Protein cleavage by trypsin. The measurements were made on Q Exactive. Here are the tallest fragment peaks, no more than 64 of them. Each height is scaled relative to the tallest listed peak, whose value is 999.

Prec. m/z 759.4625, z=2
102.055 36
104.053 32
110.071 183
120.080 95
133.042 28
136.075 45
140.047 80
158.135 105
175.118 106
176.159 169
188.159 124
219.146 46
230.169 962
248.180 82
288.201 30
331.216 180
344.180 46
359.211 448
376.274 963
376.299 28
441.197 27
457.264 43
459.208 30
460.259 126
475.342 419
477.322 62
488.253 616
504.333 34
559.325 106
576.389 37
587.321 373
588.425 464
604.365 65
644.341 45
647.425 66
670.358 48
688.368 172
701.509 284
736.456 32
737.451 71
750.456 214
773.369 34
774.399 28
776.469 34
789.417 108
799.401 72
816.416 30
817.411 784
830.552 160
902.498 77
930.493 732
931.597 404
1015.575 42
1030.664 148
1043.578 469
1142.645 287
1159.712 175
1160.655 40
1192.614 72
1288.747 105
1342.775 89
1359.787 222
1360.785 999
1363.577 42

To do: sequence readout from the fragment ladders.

Charge 2+ and m/z 759.4625 put the neutral mass of the precursor at 1516.910 Da.

y ions read from the C-terminal end; the starting point is water plus a proton (19.018):
y1 376.274: +357.256 = K(+229.16)
y2 475.342: +99.068 = V
y3 588.425: +113.083 = L/I
y4 701.509: +113.084 = L/I
y5 830.552: +129.043 = E
y6 931.597: +101.045 = T
y7 1030.664: +99.067 = V
y8 1159.712: +129.048 = E
MH+ - last y ion: 358.21 = E with the terminal +229.16

The b series goes from the N-terminus, and its starting value is a proton (1.007):
b1 359.211: +358.204 = E with the terminal +229.16
b2 488.253: +129.042 = E
b3 587.321: +99.068 = V
b4 688.368: +101.047 = T
b5 817.411: +129.043 = E
b6 930.493: +113.082 = L/I
b7 1043.578: +113.085 = L/I
b8 1142.645: +99.067 = V
From the last b ion up to MH+ less water: 357.26 = K(+229.16)

[TMT6plex]-EEVTEILVK[TMT6plex] matches; calculated mass 1516.912 Da. The steps do not tell L from I, so the letters chosen there are not shown by the ladders.

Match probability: 0.99
Assigned peaks: 376.274 -> y1; 475.342 -> y2; 588.425 -> y3; 701.509 -> y4; 830.552 -> y5; 931.597 -> y6; 1030.664 -> y7; 1159.712 -> y8; 359.211 -> b1; 488.253 -> b2; 587.321 -> b3; 688.368 -> b4; 817.411 -> b5; 930.493 -> b6; 1043.578 -> b7; 1142.645 -> b8; 670.358 -> b4-H2O; 799.401 -> b5-H2O; 331.216 -> a1; 460.259 -> a2; 559.325 -> a3; 789.417 -> a5; 902.498 -> a6; 750.456 -> prec-H2O^2; 344.180 -> TEI internal; 457.264 -> TEIL internal; 459.208 -> EVTE internal; 102.055 -> immonium E; 230.169 -> whole tag